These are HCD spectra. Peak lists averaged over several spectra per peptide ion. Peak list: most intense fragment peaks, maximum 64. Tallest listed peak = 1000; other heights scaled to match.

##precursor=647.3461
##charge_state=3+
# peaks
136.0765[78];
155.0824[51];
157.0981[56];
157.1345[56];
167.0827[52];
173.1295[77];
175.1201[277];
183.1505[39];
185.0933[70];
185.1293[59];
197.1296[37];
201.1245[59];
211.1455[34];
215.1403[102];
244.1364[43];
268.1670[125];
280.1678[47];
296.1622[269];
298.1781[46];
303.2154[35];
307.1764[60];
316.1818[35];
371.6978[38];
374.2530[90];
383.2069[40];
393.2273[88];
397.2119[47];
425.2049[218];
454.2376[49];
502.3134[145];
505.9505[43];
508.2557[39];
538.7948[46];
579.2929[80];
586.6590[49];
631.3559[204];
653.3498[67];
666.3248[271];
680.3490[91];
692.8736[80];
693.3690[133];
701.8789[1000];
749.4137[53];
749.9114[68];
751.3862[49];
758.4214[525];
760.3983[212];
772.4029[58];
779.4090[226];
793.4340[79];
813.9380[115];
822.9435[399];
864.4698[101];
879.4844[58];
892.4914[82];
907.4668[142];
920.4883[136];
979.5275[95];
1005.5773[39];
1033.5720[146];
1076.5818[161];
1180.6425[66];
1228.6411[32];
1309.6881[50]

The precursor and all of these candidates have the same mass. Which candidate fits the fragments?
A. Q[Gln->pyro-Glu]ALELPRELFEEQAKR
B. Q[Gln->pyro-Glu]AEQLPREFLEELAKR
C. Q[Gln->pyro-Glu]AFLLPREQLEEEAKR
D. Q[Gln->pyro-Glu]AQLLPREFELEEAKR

Chosen: A (Q[Gln->pyro-Glu]ALELPRELFEEQAKR). The b and y ions that match come to 20 for A, 5 for B, 7 for C and 4 for D.

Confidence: 99%
Peak annotations: [(155.08, "a2"), (157.13, "internal AL-CO"), (175.12, "y1"), (183.15, "internal LP-CO"), (185.13, "internal AL"), (211.15, "internal LP"), (268.17, "a3"), (296.16, "b3"), (303.22, "y2"), (307.18, "y5-H2O^2"), (316.18, "y5^2"), (371.70, "y6-H2O^2"), (374.25, "y3"), (383.21, "internal PRE"), (397.21, "a4"), (425.20, "b4"), (454.24, "y7^2"), (502.31, "y4"), (586.66, "y14^3"), (631.36, "y5"), (653.35, "y10^2"), (692.87, "y11-H2O^2"), (693.37, "y11-NH3^2"), (701.88, "y11^2"), (749.41, "y12-H2O^2"), (749.91, "y12-NH3^2"), (758.42, "y12^2"), (760.40, "y6"), (772.40, "internal PRELFE"), (813.94, "y13-H2O^2"), (822.94, "y13^2"), (879.48, "y14^2"), (892.49, "a8"), (907.47, "y7"), (920.49, "b8"), (1005.58, "a9"), (1033.57, "b9"), (1180.64, "b10"), (1309.69, "b11")]